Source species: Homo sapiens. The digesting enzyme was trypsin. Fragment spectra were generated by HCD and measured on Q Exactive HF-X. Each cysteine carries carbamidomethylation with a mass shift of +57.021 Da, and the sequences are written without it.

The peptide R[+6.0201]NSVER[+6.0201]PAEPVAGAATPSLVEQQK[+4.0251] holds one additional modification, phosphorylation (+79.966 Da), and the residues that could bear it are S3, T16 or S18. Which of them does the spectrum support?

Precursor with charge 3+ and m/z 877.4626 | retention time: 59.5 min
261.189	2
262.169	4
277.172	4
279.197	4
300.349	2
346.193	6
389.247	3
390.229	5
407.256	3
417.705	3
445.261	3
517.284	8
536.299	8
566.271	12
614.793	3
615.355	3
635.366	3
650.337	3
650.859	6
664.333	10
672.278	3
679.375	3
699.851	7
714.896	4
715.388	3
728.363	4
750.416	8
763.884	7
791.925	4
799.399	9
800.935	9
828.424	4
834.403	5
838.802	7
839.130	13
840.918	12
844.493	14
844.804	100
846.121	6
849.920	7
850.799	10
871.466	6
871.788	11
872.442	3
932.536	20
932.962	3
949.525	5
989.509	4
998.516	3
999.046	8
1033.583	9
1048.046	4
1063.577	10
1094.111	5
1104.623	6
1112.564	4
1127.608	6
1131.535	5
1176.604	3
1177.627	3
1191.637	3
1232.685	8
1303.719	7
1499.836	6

Modification site S3, peptide R[+6.0201]NS[+79.9663]VER[+6.0201]PAEPVAGAATPSLVEQQK[+4.0251]. S3 fits b9²⁺ at 566.271, b11²⁺ at 664.333 and b15²⁺ at 799.399; the alternative, T16, fails to. S3, not S18, is consistent with b9²⁺ at 566.271, b11²⁺ at 664.333 and y8 at 932.536.

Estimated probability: 0.99
Assignments: {"279.20": "y2", "407.26": "y3", "536.30": "y4", "635.37": "y5", "932.54": "y8", "1033.58": "y9", "1104.62": "y10", "1232.69": "y12", "1303.72": "y13", "1499.84": "y15", "750.42": "y15²⁺", "1094.11": "y21²⁺", "277.17": "b2", "672.28": "b5", "834.40": "b6", "417.71": "b6²⁺", "1131.54": "b9", "566.27": "b9²⁺", "614.79": "b10²⁺", "664.33": "b11²⁺", "699.85": "b12²⁺", "728.36": "b13²⁺", "763.88": "b14²⁺", "799.40": "b15²⁺", "849.92": "b16²⁺", "998.52": "b19²⁺", "1048.05": "b20²⁺", "1112.56": "b21²⁺", "1176.60": "b22²⁺", "261.19": "y2-H2O", "262.17": "y2-NH3", "389.25": "y3-H2O", "390.23": "y3-NH3", "346.19": "b3-H3PO4", "445.26": "b4-H3PO4", "517.28": "b9-H3PO4²⁺", "650.86": "b12-H3PO4²⁺", "679.38": "b13-H3PO4²⁺", "714.90": "b14-H3PO4²⁺", "800.94": "b16-H3PO4²⁺", "840.92": "b16-H2O²⁺", "932.96": "b18-H2O²⁺", "949.53": "b19-H3PO4²⁺", "989.51": "b19-H2O²⁺", "999.05": "b20-H3PO4²⁺", "1063.58": "b21-H3PO4²⁺", "1127.61": "b22-H3PO4²⁺", "1191.64": "b23-H3PO4²⁺", "844.80": "precursor-H3PO4³⁺", "871.47": "precursor-H2O³⁺", "871.79": "precursor-NH3³⁺"}